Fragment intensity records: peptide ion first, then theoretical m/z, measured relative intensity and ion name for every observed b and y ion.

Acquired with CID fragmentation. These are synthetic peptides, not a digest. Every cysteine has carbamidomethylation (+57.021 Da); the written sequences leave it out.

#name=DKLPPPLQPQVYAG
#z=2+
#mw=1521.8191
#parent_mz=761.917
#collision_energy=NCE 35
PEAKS
[244.13,30] b2
[310.14,40] y3
[357.21,120] b3
[409.21,20] y4
[445.26,20] b8(2+)
[454.27,40] b4
[551.32,50] b5
[557.82,30] b10(2+)
[607.35,70] b11(2+)
[634.32,440] y6
[648.37,40] b6
[688.88,490] b12(2+)
[704.40,60] y13(2+)
[724.40,999] b13(2+)
[875.46,10] y8
[889.51,410] b8
[972.51,70] y9
[1069.57,120] y10
[1114.63,30] b10
[1166.62,400] y11
[1213.69,150] b11
[1279.70,50] y12
//

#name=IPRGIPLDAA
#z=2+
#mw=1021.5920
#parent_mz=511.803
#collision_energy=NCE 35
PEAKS
[161.09,40] y2
[211.14,20] b2
[276.12,40] y3
[317.71,10] b6(2+)
[367.25,20] b3
[374.25,10] b7(2+)
[424.27,30] b4
[431.76,529] b8(2+)
[455.26,40] y9(2+)
[467.28,999] b9(2+)
[486.26,410] y5
[537.35,509] b5
[634.40,20] b6
[747.49,160] b7
[862.51,170] b8
[909.52,10] y9
//

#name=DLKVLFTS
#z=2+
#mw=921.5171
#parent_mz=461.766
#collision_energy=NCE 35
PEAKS
[207.10,220] y2
[229.12,160] b2
[354.17,679] y3
[357.21,80] b3
[404.25,40] y7(2+)
[409.24,579] b7(2+)
[456.28,60] b4
[566.32,160] y5
[569.37,999] b5
[694.41,460] y6
[716.43,480] b6
[817.48,539] b7
//

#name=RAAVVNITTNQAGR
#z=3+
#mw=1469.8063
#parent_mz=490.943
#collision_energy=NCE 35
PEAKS
[232.14,143] y2
[303.18,285] y3
[306.18,48] b6(2+)
[323.67,143] y6(2+)
[362.73,666] b7(2+)
[374.19,380] y7(2+)
[398.25,95] b4
[413.25,999] b8(2+)
[431.24,285] y4
[463.77,95] b9(2+)
[497.32,95] b5
[545.28,380] y5
[584.83,285] b11(2+)
[611.36,571] b6
[620.34,380] b12(2+)
[646.33,619] y6
[648.85,95] b13(2+)
[724.45,285] b7
[747.37,619] y7
[825.49,95] b8
//

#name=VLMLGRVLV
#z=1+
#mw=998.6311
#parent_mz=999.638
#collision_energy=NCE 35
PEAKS
[344.20,50] b3
[457.28,40] b4
[486.34,30] y4
[514.31,30] b5
[543.36,30] y5
[656.45,50] y6
[670.41,490] b6
[769.48,140] b7
[787.49,90] y7
[882.56,340] b8
[900.57,999] y8
//

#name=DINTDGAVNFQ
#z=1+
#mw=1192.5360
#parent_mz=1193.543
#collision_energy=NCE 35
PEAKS
[444.21,20] b4
[507.26,20] y4
[559.24,30] b5
[635.31,60] y6
[687.29,150] b7
[750.34,90] y7
[786.36,559] b8
[851.39,70] y8
[900.41,200] b9
[965.43,180] y9
[1047.47,999] b10
//

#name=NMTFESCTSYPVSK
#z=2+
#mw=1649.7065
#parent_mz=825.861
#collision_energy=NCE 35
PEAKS
[234.14,40] y2
[246.09,60] b2
[333.21,20] y3
[347.14,60] b3
[430.27,999] y4
[494.21,20] b4
[514.74,10] y9(2+)
[579.26,30] y10(2+)
[593.33,260] y5
[623.25,130] b5
[652.79,30] y11(2+)
[680.36,190] y6
[703.32,230] y12(2+)
[710.28,130] b6
[768.84,50] y13(2+)
[781.41,220] y7
[870.31,50] b7
[941.44,160] y8
[971.36,70] b8
[1028.47,549] y9
[1058.39,110] b9
[1157.51,380] y10
[1221.46,450] b10
[1304.58,360] y11
[1318.51,20] b11
[1405.63,330] y12
[1417.58,130] b12
[1504.61,70] b13
//

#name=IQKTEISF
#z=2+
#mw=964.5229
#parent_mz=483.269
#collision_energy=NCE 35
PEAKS
[166.09,190] y1
[242.15,310] b2
[253.12,340] y2
[357.21,10] b6(2+)
[366.20,60] y3
[370.24,60] b3
[400.73,210] b7(2+)
[426.73,80] y7(2+)
[471.29,100] b4
[495.24,20] y4
[596.29,60] y5
[600.34,90] b5
[713.42,420] b6
[724.39,999] y6
[800.45,230] b7
[852.45,180] y7
//

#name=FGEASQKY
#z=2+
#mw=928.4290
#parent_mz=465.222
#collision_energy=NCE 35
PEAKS
[182.08,509] y1
[205.10,609] b2
[310.18,290] y2
[334.14,470] b3
[363.18,20] y6(2+)
[374.68,100] b7(2+)
[391.69,20] y7(2+)
[405.18,509] b4
[438.23,220] y3
[492.21,70] b5
[525.27,869] y4
[596.30,999] y5
[620.27,240] b6
[725.35,549] y6
[748.36,669] b7
[782.37,470] y7
//

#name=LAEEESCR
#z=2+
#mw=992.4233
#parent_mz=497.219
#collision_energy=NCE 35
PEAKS
[175.12,20] y1
[185.13,320] b2
[276.12,80] y4(2+)
[314.17,110] b3
[405.16,250] y6(2+)
[422.18,10] y3
[440.68,60] y7(2+)
[443.21,180] b4
[551.22,589] y4
[680.27,549] y5
[809.31,999] y6
[880.35,180] y7
//

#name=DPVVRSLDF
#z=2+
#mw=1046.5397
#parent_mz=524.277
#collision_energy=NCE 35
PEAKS
[166.09,230] y1
[213.09,120] b2
[281.11,559] y2
[284.17,40] b5(2+)
[312.16,519] b3
[327.68,20] b6(2+)
[368.70,20] y6(2+)
[384.22,110] b7(2+)
[394.20,40] y3
[411.22,370] b4
[418.24,350] y7(2+)
[441.74,749] b8(2+)
[466.76,230] y8(2+)
[481.23,130] y4
[567.32,230] b5
[637.33,799] y5
[654.36,90] b6
[736.40,989] y6
[767.44,999] b7
[835.47,430] y7
[882.47,719] b8
[932.52,10] y8
//